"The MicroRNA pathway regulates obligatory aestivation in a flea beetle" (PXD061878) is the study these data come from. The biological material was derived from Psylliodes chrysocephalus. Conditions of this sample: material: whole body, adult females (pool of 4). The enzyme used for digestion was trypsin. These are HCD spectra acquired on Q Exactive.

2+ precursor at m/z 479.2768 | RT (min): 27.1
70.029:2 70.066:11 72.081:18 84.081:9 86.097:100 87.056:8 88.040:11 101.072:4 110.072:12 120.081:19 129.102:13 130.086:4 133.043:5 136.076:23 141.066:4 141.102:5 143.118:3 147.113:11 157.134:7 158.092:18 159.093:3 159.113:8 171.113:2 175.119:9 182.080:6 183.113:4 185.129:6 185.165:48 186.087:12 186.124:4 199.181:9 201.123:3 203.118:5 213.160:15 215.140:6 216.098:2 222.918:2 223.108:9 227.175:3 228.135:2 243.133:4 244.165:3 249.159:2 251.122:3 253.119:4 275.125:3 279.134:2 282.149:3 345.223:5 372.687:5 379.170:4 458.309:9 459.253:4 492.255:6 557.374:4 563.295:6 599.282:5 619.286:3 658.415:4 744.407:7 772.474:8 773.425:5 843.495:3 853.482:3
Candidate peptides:
1) NANTVLGLR, high, 99%
Precursor mass error: -1.3 ppm | Cleavages seen: 7 of 8 | Protein: Proton channel OtopLc (PSYICH_LOCUS4108, A0A9P0CM87) | Protein positions: 441-449 | Organism: Psylliodes chrysocephalus
Labelled peaks:
70.029 2 ?
70.066 11 ?
72.081 18 immonium V
84.081 9 ?
86.097 100 immonium L/I
87.056 8 a1
88.040 11 ?
101.072 4 ?
110.072 12 ?
120.081 19 ?
129.102 13 ?
130.086 4 ?
133.043 5 ?
136.076 23 ?
141.066 4 ?
141.102 5 ?
143.118 3 ?
147.113 11 ?
157.134 7 ?
158.092 18 a2
159.093 3 ?
159.113 8 ?
171.113 2 ?
175.119 9 y1
182.080 6 ?
183.113 4 ?
185.129 6 ?
185.165 48 ?
186.087 12 b2
186.124 4 ?
199.181 9 ?
201.123 3 ?
203.118 5 ?
213.160 15 ?
215.140 6 ?
216.098 2 ?
222.918 2 ?
223.108 9 ?
227.175 3 ?
228.135 2 ?
243.133 4 ?
244.165 3 ?
249.159 2 ?
251.122 3 ?
253.119 4 ?
275.125 3 ?
279.134 2 ?
282.149 3 ?
345.223 5 y3
372.687 5 ?
379.170 4 ?
458.309 9 y4
459.253 4 ?
492.255 6 ?
557.374 4 y5
563.295 6 ?
599.282 5 ?
619.286 3 ?
658.415 4 y6
744.407 7 ?
772.474 8 y7
773.425 5 ?
843.495 3 y8
853.482 3 ?